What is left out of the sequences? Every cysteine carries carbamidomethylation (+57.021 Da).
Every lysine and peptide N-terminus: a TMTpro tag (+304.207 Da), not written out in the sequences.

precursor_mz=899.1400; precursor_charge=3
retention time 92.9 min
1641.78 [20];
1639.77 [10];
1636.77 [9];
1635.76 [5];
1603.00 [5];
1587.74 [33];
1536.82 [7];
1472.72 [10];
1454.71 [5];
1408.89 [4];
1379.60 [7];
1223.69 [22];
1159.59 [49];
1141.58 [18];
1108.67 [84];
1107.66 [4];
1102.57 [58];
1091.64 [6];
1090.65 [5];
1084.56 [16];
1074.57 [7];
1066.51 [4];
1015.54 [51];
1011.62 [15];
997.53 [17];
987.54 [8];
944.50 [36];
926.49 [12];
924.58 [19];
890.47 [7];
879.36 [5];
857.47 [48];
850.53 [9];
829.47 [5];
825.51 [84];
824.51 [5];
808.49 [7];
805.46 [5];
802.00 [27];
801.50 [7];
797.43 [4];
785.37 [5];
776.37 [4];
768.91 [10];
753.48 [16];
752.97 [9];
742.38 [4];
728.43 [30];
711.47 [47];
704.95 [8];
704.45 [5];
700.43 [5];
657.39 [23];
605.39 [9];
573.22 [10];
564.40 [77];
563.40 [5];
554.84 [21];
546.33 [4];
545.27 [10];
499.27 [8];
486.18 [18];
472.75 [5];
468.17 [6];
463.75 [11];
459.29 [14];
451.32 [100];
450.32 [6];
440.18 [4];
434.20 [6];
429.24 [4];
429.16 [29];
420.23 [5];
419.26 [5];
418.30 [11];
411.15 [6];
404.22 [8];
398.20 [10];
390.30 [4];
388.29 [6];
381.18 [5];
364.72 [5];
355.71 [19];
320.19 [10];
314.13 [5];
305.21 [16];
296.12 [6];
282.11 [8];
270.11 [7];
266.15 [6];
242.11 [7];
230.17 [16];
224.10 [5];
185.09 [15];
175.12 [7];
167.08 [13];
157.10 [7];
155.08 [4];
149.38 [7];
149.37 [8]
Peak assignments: y1+ 451.32, y7+ 1108.67, y4+ 825.51, y2+ 564.40, b9+ 1102.57, b8+ 1015.54, b10+ 1159.59, b6+ 857.47, y3+ 711.47, b7+ 944.50, b14+ 1587.74, b5+ 728.43, internal-PSED 429.16, b4+ 657.39, y8+ 1223.69, y7++ 554.84, y5+ 924.58, b10-H2O+ 1141.58, b8-H2O+ 997.53, tag ion 305.21, b9-H2O+ 1084.56, internal-PS 185.09, y6+ 1011.62, b2+ 459.29, internal-PS-H2O 167.08, b7-H2O+ 926.49, internal-PSVNF 545.27, b13+ 1472.72, internal-PSVN 398.20, y11++ 768.91, a8+ 987.54, y4-NH3+ 808.49, a9+ 1074.57, internal-SGP 242.11, y11+ 1536.82, internal-PS-CO 157.10, y7-NH3+ 1091.64, internal-PSE-H2O 296.12, internal-PSE 314.13, a6+ 829.47, y7-H2O+ 1090.65, b13-H2O+ 1454.71, internal-SGP-H2O 224.10, a5+ 700.43, y12++ 797.43, y7-NH3++ 546.33, internal-GP 155.08
Hits:
- PGPTAESASGPSEDPSVNFLK [high]
Chemical formula: C106[13C]14H189N25[15N]4O40 | Calculated monoisotopic mass: 2694.3998 Da | Backbone bonds with an ion: 16 of 20 | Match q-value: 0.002

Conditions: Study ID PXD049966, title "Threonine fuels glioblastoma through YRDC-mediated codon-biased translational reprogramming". Sample organism: Homo sapiens. The sample: strain: GSC456; material: glioblastoma stem cells; health: glioblastoma; fraction: 04. The peptides result from digestion with trypsin. Run on Orbitrap Fusion Lumos, fragmented with HCD.